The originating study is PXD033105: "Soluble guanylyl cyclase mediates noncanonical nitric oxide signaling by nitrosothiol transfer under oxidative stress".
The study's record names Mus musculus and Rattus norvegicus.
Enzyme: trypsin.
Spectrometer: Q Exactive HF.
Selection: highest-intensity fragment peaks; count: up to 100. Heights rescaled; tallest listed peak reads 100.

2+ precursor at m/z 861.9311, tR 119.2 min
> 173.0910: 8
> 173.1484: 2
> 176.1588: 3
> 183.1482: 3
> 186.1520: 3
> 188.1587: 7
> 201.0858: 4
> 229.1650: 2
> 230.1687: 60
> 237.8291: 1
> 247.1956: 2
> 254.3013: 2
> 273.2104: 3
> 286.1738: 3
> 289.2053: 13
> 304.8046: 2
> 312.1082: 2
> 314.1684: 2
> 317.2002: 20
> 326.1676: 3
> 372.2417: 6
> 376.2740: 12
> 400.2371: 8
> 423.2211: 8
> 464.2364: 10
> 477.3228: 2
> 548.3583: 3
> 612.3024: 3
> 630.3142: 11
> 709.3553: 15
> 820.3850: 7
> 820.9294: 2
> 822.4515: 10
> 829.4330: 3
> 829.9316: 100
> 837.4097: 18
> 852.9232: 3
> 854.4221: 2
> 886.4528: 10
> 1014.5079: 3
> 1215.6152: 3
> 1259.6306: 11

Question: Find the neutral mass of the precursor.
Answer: 1721.848 Da, where the mass equals 2 times (m/z − 1.00728).

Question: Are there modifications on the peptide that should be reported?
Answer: Yes. Reportable: a TMT 6/10/11-plex tag on the N-terminus, oxidation on M2, methylthio (MMTS) blocking on C10 and a TMT 6/10/11-plex tag on K11.

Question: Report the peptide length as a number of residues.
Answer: It contains 11 residues.

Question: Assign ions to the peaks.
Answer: p-CH4SO 2+ (829.93), intact tag (230.17), b1 (317.20), y5 (837.41), y4 (709.36), a1 (289.21), y1 (376.27), y9 2+ (630.31), y9 (1259.63), b2 (464.24), b6 (886.45), b6-CH4SO (822.45), internal PPLD (423.22), b2-CH4SO (400.24), y5-NH3 (820.39), internal PLD (326.17), p-H2O 2+ (852.92), y3 (612.30), b7 (1014.51)

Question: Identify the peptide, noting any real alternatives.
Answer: {"(tmt)-SM(ox)PPLDQPSC(mmts)K(tmt)": 0.99}